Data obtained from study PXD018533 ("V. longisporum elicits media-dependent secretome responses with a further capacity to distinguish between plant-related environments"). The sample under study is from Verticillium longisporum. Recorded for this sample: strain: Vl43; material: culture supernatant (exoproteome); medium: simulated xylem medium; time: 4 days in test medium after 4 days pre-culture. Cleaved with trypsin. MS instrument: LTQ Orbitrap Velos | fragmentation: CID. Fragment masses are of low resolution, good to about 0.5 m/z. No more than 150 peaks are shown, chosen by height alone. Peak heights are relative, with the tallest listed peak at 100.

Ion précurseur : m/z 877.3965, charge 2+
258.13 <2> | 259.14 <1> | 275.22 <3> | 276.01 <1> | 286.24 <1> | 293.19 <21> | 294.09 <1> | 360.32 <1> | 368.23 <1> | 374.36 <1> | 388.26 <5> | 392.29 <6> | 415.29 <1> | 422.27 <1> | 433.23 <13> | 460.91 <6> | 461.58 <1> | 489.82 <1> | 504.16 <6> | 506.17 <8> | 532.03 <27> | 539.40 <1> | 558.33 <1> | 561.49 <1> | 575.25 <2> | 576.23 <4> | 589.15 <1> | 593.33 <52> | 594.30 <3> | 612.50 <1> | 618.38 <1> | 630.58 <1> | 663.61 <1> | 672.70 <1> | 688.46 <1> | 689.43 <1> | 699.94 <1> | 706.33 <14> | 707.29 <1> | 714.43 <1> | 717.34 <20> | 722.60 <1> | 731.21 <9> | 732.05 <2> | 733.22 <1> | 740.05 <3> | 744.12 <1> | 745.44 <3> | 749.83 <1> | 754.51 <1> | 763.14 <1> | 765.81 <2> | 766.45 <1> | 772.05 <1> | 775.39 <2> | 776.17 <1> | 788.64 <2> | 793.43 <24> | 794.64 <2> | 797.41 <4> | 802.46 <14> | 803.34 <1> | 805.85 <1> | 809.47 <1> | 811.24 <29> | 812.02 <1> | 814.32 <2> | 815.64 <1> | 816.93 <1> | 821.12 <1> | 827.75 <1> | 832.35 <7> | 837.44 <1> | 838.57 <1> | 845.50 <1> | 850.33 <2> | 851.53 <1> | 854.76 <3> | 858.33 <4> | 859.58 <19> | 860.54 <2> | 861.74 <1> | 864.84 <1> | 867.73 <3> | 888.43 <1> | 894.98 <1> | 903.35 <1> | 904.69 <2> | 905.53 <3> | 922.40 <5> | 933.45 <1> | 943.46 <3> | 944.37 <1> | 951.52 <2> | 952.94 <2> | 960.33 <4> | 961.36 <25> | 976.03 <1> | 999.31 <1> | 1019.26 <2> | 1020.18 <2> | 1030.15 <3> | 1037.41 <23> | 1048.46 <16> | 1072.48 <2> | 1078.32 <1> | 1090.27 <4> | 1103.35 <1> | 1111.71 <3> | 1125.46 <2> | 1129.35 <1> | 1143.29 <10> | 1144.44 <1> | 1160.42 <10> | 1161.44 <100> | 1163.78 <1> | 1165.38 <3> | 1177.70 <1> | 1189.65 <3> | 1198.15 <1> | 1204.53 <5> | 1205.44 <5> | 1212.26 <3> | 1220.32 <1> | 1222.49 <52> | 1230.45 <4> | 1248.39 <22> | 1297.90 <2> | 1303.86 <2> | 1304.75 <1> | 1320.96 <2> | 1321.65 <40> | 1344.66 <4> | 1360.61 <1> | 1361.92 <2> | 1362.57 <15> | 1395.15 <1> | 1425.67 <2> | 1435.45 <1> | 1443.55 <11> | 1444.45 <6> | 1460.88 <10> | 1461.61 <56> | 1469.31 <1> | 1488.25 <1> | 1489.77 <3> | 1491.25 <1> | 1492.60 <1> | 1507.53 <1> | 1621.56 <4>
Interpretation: VFWVGQDESLSNVC(+57.02)N
Chance of being right: 0.99
Calculated mass: 1752.7777 Da | Share of listed intensity explained: 70% | Bonds covered: 12 of 14 | Observed mass: 1752.778 Da
Peak annotations: y2 at 293.19, y3 at 392.29, y4 at 506.17, y5 at 593.33, y6 at 706.33, y7 at 793.43, y8 at 922.40, y9 at 1037.41, y10 at 1165.38, y11 at 1222.49, y12 at 1321.65, b3 at 433.23, b4 at 532.03, b6 at 717.34, b7 at 832.35, b8 at 961.36, b9 at 1048.46, b10 at 1161.44, b11 at 1248.39, b12 at 1362.57, b13 at 1461.61, b14 at 1621.56, y5-NH3 at 576.23, y7-H2O at 775.39, y11-H2O at 1204.53, y11-NH3 at 1205.44, y13-H2O at 1489.77, b7-H2O at 814.32, b8-H2O at 943.46, b11-H2O at 1230.45, b12-H2O at 1344.66, b13-H2O at 1443.55, a4 at 504.16, y5 13C at 594.30, y6 13C at 707.29, b13-H2O 13C at 1444.45